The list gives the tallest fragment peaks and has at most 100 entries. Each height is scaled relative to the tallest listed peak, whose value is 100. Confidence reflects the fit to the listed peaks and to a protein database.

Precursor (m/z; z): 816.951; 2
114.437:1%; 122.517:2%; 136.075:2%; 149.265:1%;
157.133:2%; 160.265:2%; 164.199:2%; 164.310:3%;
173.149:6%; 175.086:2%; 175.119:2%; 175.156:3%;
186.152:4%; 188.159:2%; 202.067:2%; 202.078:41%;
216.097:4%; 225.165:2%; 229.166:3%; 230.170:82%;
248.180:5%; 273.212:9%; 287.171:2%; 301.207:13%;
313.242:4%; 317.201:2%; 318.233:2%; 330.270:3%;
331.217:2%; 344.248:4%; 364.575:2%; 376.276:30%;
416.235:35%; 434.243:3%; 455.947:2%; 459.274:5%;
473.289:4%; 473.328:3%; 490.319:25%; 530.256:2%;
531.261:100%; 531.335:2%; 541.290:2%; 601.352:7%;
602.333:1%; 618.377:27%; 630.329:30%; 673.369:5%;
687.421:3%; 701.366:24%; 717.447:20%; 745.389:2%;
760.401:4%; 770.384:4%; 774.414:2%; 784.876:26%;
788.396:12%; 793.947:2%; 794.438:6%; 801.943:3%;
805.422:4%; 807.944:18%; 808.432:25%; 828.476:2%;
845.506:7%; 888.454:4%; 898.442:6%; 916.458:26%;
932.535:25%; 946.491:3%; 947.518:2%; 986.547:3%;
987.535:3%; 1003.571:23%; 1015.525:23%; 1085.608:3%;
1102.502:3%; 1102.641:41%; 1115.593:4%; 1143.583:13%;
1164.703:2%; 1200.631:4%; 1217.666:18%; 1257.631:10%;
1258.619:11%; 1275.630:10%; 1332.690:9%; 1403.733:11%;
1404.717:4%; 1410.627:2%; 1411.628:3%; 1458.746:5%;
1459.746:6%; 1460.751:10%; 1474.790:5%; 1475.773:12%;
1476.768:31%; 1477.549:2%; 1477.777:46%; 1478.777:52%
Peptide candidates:
- [+229.1629]-AN[+0.9840]DVASQVQNK[+229.1629] (prob. 99%)
Mods: a TMT 6/10/11-plex tag on the N-terminus, deamidation on N2 and a TMT 6/10/11-plex tag on K11; Formula: C63[13C]8H119N17[15N]2O24; Monoisotopic mass: 1631.8884 Da; Explained intensity: 64%; Bonds covered: 10 of 10; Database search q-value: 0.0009; Precursor neutral mass: 1631.887 Da; Order not shown by the fragments: none
Annotated peaks: 531.26: b3, 230.17: tag ion, 1102.64: y8, 416.24: b2, 630.33: b4, 376.28: y1, 618.38: y3, 916.46: b7, 932.54: y6, 808.43: precursor-17^2+, 490.32: y2, 701.37: b5, 1015.53: b8, 1003.57: y7, 717.45: y4, 1217.67: y9, 807.94: precursor-18^2+, 301.21: b1, 1143.58: b9, 788.40: b6, 1257.63: b10, 1332.69: y10, 273.21: a1, 845.51: y5, 601.35: y3-17, 898.44: b7-18, 673.37: a5, 770.38: b6-18, 760.40: a6, 216.10: SQ internal, 473.29: y2-17, 1115.59: a9, 1200.63: y9-17, 987.54: a8, 1085.61: y8-17, 986.55: y7-17, 828.48: y5-17, 602.33: a4

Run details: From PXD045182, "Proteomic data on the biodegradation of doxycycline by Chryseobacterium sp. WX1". The biological source of the sample is Chryseobacterium sp. P567. The sample: strain: WX1; material: cells; time: 24 h; medium: doxycycline degradation medium. Proteolysis: trypsin. The instrument in this experiment was Orbitrap Exploris 480; ions were fragmented by HCD.